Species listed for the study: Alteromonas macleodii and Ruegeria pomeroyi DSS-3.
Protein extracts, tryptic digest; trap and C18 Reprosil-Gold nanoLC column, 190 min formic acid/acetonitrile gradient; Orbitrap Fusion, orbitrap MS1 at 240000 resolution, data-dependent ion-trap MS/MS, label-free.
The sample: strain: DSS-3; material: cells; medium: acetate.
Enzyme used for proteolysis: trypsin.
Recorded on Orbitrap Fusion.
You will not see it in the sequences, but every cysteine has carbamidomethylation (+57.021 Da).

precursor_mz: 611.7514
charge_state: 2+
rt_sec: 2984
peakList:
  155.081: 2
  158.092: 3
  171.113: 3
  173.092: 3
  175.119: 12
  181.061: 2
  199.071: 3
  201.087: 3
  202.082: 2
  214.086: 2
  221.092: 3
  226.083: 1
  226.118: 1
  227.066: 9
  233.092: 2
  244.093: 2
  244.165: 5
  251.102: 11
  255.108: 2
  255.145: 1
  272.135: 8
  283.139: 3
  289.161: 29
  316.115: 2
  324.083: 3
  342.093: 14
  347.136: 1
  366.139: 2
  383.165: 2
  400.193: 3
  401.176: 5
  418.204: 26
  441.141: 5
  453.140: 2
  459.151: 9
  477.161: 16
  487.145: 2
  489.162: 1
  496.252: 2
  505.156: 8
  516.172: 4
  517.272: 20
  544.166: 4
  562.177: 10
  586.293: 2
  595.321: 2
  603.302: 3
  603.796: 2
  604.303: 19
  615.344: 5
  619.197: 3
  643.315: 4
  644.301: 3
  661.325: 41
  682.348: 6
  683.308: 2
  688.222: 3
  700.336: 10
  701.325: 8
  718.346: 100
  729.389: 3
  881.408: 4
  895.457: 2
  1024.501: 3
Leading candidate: [Gln->pyro-Glu]-QDDYGGSVENR 99%
Precursor error: -1.3 ppm
Explained intensity: 79%
Bonds covered: 9 of 10
Species: Ruegeria pomeroyi
Measured neutral mass: 1221.488 Da
Order not shown by the fragments: Q1-D2
Fragment ions:
m/z 175.119: y1
m/z 289.161: y2
m/z 418.204: y3
m/z 517.272: y4
m/z 604.303: y5
m/z 661.325: y6
m/z 718.346: y7
m/z 881.408: y8
m/z 227.066: b2
m/z 342.093: b3
m/z 505.156: b4
m/z 562.177: b5
m/z 619.197: b6
m/z 158.092: y1-17
m/z 272.135: y2-17
m/z 400.193: y3-18
m/z 401.176: y3-17
m/z 586.293: y5-18
m/z 643.315: y6-18
m/z 644.301: y6-17
m/z 700.336: y7-18
m/z 701.325: y7-17
m/z 324.083: b3-18
m/z 487.145: b4-18
m/z 544.166: b5-18
m/z 688.222: b7-18
m/z 199.071: a2
m/z 477.161: a4
m/z 202.082: int(GGS)
m/z 221.092: int(YG)
m/z 226.083: int(EN-18)
m/z 244.093: int(EN)
Probably co-isolated: QAENVSVYSAR, charge 2, m/z 612.30; its peaks: y4 496.252, y5 595.321, y6 682.348, y8 895.457, y9 1024.501